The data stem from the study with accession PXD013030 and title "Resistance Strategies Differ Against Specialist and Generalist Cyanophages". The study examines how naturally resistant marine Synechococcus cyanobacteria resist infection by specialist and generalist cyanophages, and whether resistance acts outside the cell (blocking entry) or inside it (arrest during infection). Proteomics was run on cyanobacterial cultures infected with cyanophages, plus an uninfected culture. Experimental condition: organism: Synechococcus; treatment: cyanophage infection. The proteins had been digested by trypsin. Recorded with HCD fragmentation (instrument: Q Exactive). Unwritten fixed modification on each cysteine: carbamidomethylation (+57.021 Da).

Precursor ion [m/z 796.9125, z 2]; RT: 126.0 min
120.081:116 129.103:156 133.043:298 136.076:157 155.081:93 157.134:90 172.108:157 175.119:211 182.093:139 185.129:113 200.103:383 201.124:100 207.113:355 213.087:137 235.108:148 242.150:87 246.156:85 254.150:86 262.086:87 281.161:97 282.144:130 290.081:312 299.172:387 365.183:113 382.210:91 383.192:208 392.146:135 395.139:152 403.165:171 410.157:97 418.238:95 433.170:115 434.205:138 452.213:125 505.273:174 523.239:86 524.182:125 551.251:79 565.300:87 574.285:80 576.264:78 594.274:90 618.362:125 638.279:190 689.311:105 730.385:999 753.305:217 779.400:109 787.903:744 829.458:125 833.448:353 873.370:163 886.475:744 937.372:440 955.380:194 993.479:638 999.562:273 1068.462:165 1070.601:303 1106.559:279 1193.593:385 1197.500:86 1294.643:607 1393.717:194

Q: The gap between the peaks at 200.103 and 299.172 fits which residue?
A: The gap equals 99.069 and corresponds to valine (V), which has a residue mass of 99.068.

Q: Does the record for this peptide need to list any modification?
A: No modification to report.

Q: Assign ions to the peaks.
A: 787.903 (p-H2O++); 993.479 (y9); 1294.643 (y12); 299.172 (b3); 1193.593 (y11); 200.103 (b2); 833.448 (y8); 133.043 (C(cam) immonium); 1106.559 (y10); 175.119 (y1); 383.192 (b4-NH3); 1393.717 (y13); 505.273 (y5); 172.108 (a2); 182.093 (b2-H2O); 282.144 (b3-NH3); 618.362 (y6); 201.124 (int VT); 281.161 (b3-H2O); 418.238 (y4); 382.210 (b4-H2O); 242.150 (int QL); 246.156 (y2)

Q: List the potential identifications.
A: QAVTSLCSQLSTAAR
Confidence: highly likely
Close rivals: none